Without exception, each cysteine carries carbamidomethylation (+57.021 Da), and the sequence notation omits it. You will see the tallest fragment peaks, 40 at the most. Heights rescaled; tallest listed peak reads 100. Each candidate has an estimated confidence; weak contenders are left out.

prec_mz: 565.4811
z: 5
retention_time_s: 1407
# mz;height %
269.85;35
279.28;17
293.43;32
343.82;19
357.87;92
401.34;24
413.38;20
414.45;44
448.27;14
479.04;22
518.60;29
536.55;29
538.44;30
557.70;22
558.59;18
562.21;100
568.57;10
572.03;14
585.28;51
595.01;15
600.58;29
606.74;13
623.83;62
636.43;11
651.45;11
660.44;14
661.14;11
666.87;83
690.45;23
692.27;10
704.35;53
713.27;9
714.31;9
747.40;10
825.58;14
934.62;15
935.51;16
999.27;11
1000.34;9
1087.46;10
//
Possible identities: {"RYQHELEDAEGRADQAESSLHLIR": 0.99}
Monoisotopic mass: 2822.3696 Da | Bonds covered: 14 of 23 | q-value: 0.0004 | Protein match: Paramyosin (unc-15, P10567) | Taxon: Caenorhabditis elegans | Precursor neutral mass: 2822.369 Da | Stretches of unproven order: R1-Q3, G11-Q15, L22-R24
Peak identities: y4++ at 269.85, b4++ at 293.43, b5++ at 357.87, y3+ at 401.34, y7++ at 413.38, b6++ at 414.45, b3+ at 448.27, b7++ at 479.04, y14+++ at 518.60, b8++ at 536.55, y4+ at 538.44, precursor-H2O^5 at 562.21, b9++ at 572.03, b4+ at 585.28, b15+++ at 600.58, b10++ at 636.43, y5+ at 651.45, y19+++ at 704.35, y20+++ at 747.40, y7+ at 825.58, y17++ at 934.62, b16++ at 935.51, y18++ at 999.27, b19++ at 1087.46

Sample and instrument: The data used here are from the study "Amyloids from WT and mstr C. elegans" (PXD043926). Species: Caenorhabditis elegans. Sample details: strain: N2; genotype: wild type; material: whole worms; time: young adult; extract: amyloid enrichment (water-recovered, NaCl-precipitated insoluble fraction). Protein digestion was performed with trypsin. Spectra were recorded on Orbitrap Fusion Lumos using HCD fragmentation. The fragment scans are low resolution (about ±0.5 m/z).